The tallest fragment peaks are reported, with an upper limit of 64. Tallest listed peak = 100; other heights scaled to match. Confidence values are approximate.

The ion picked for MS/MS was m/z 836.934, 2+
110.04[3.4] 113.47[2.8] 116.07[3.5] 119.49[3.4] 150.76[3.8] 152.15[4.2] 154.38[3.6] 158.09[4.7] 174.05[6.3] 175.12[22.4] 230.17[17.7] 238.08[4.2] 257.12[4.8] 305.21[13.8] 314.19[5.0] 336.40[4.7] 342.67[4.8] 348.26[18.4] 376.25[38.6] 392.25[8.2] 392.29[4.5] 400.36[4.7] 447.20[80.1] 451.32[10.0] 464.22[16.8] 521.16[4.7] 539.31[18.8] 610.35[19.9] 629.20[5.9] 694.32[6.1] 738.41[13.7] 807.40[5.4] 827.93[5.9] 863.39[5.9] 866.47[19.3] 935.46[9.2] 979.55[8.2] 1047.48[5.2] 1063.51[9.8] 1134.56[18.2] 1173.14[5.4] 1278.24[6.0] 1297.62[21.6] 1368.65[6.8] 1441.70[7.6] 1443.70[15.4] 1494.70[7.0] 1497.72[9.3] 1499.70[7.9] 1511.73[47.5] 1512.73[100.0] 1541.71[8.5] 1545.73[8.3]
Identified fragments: 175.12 = y(1) +R, 464.22 = y(3) +W(diox)A, 694.32 = y(5) +TE, 807.40 = y(6) +L, 935.46 = y(7) +Q, 1063.51 = y(8) +Q, 1134.56 = y(9) +A, 1297.62 = y(10) +Y, 376.25 = b(1) +(tmtpro)-A, 539.31 = b(2) +Y, 610.35 = b(3) +A, 738.41 = b(4) +Q, 866.47 = b(5) +Q, 979.55 = b(6) +L, 158.09 = y(1)-NH3, 447.20 = y(3)-NH3, 348.26 = a(1), 827.93 = precursor-H2O^2, 257.12 = int QQ, 305.21 = tag ion
Best match: (tmtpro)-AYAQQLTEW(diox)AR, 0.90
Modified residues: a TMTpro tag on the N-terminus and dioxidation on W9; Theoretical neutral mass: 1671.8541 Da; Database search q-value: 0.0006; Protein: Protein kinase C and casein kinase substrate in neurons protein 2 (Pacsin2, Q9WVE8); Residues: 54-64; Organism: Mus musculus; Observed mass: 1671.853 Da; Residues the ladder does not order: T7-E8, W9-A10

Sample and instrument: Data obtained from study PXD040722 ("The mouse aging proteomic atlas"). The biological material was derived from Mus musculus. Experimental condition: strain: C57BL/6J; genotype: wild type; mixed in run: ages 6, 15, 24 and 30 months. Enzymatic digestion was performed using trypsin. These spectra were measured on Orbitrap Fusion Lumos.